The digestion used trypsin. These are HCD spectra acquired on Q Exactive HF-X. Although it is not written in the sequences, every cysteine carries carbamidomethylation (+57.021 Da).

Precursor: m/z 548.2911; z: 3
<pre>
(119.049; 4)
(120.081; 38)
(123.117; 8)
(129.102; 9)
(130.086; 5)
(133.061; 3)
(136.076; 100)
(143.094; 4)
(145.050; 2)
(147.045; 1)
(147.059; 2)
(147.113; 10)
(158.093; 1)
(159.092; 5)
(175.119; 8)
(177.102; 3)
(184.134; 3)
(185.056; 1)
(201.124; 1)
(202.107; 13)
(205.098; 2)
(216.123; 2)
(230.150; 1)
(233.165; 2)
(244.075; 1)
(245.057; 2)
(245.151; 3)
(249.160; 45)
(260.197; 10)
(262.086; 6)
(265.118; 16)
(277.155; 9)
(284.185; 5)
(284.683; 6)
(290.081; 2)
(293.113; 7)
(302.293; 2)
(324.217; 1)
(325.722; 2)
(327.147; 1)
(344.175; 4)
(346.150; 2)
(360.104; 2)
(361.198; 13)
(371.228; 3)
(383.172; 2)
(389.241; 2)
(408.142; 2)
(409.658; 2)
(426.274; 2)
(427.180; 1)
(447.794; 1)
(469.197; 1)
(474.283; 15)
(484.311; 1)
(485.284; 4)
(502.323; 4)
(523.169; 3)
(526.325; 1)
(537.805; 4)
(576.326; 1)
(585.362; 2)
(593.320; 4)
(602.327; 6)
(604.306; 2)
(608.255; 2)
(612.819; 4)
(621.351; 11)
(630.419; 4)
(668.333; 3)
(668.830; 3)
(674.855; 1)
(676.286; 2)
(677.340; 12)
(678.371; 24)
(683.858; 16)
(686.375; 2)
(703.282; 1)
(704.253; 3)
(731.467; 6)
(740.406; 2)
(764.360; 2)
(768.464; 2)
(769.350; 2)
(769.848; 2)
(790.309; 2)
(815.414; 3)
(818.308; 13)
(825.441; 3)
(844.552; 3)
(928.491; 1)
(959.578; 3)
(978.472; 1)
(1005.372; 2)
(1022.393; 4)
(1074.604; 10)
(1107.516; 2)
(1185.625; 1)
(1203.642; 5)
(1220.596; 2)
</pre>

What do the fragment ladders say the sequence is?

In neutral form, the 3+ precursor at m/z 548.2911 has a mass of 1641.851 Da.

With water plus a proton (19.018) as the starting point, the y ladder from the C-terminus reads:
y1 147.113: +128.095 = K
y2 260.197: +113.084 = L/I
y3 389.241: +129.044 = E
y4 502.323: +113.082 = L/I
y5 630.419: +128.096 = K
y6 731.467: +101.048 = T
y7 844.552: +113.085 = L/I
y8 959.578: +115.026 = D
y9 1074.604: +115.026 = D
y10 1203.642: +129.038 = E
Taking the last y ion from MH+ leaves 439.22 = a stretch of undetermined residues

That gives [439.22 Da]EDDLTKLELK; these steps do not settle the rest. Any L could be I.

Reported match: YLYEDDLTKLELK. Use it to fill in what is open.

The gap of 439.22 is YLY, calculated 439.211.
Total: 1641.850 Da calculated, 1641.851 Da from the precursor.

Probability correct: 0.99
Fragment assignments: y(1)-H2O 129.102 | y(1)-NH3 130.086 | immonium Y 136.076 | y(1) 147.113 | int(TK) 230.150 | a(2) 249.160 | y(2) 260.197 | int(YE-CO) 265.118 | b(2) 277.155 | int(YE) 293.113 | int(EDD) 360.104 | y(3)-H2O 371.228 | y(3) 389.241 | int(YED) 408.142 | y(4)-H2O 484.311 | y(4) 502.323 | int(YEDD) 523.169 | y(9)++ 537.805 | y(10)-H2O++ 593.320 | y(10)++ 602.327 | y(5) 630.419 | y(11)-H2O++ 674.855 | y(11)++ 683.858 | y(6) 731.467 | y(12)++ 740.406 | y(7) 844.552 | y(8) 959.578 | y(9) 1074.604 | y(10) 1203.642